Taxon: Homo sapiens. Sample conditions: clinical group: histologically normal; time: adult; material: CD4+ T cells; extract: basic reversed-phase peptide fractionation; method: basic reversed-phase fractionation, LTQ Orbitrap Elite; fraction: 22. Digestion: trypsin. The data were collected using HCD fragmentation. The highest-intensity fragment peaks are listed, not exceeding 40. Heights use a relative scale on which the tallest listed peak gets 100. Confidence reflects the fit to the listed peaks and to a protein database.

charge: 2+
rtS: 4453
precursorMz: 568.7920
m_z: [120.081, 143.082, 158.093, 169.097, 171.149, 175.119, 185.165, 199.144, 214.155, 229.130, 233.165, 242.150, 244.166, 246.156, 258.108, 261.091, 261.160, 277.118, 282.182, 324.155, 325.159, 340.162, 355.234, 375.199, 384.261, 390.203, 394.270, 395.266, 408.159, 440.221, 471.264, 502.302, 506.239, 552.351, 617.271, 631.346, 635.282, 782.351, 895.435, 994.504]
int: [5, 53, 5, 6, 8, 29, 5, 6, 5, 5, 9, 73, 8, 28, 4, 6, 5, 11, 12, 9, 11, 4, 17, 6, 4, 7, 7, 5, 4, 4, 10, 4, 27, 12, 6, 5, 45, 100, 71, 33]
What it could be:
- [Carbamyl]-VVLFEMEAR [99%]
Modifications: carbamylation on the N-terminus | Chemical formula: C50H81N13O15S | Monoisotopic mass: 1135.5696 Da | Bond coverage: 8 of 8 | Protein: Copine-3 (CPNE3, O75131) | Position in protein: 140-148
Explained peaks: 782.351 -> y6, 242.150 -> b2, 895.435 -> y7, 143.082 -> b1, 635.282 -> y5, 994.504 -> y8, 175.119 -> y1, 246.156 -> y2, 506.239 -> y4, 355.234 -> b3, 277.118 -> int(FE), 233.165 -> int(LF-CO), 390.203 -> int(LFE), 375.199 -> y3, 617.271 -> y5-H2O, 261.091 -> int(EM), 229.130 -> y2-NH3, 120.081 -> Imm-F, 261.160 -> int(LF), 631.346 -> b5, 158.093 -> y1-NH3, 214.155 -> a2, 408.159 -> int(FEM), 502.302 -> b4